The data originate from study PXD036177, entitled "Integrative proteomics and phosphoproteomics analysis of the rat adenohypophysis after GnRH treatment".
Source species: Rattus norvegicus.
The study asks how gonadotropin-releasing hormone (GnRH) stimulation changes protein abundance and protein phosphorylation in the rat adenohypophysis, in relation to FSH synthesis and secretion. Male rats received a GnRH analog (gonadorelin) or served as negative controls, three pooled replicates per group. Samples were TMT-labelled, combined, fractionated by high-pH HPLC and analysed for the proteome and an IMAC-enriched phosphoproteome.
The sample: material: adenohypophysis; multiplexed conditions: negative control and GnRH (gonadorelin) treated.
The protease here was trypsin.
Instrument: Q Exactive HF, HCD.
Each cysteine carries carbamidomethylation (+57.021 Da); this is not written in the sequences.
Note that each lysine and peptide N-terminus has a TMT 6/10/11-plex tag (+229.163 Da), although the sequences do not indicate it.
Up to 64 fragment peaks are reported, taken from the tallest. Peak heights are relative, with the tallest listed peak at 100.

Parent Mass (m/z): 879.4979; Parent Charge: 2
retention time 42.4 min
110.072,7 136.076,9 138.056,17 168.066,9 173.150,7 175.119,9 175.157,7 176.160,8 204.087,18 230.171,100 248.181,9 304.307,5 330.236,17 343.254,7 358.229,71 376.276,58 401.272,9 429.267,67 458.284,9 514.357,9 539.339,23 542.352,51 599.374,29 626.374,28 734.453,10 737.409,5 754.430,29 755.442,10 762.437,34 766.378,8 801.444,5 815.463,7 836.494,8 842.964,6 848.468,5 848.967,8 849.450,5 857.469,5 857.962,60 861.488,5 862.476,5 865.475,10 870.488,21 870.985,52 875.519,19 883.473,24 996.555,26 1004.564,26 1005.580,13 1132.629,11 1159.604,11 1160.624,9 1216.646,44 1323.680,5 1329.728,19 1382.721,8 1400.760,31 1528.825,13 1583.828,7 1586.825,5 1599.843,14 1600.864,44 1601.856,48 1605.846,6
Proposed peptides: {"QALGYLEQSYK": "99%"}
Molecular formula: C75[13C]8H130N16[15N]2O23 | Monoisotopic mass: 1756.9765 Da | Error: +2.7 ppm | Intensity explained: 65% | Species: Rattus norvegicus | Stretches of unproven order: none
Fragment annotation:
mz,ion
136.076,imm Y
230.171,tag ion
330.236,a1+
358.229,b1+
376.276,y1+
401.272,a2+
429.267,b2+
514.357,a3+
539.339,y2+
542.352,b3+
599.374,b4+
626.374,y3+
737.409,y4-NH3+
754.430,y4+
762.437,b5+
870.488,p-H2O++
870.985,p-NH3++
875.519,b6+
883.473,y5+
996.555,y6+
1004.564,b7+
1132.629,b8+
1216.646,y8+
1329.728,y9+
1382.721,b10+
1400.760,y10+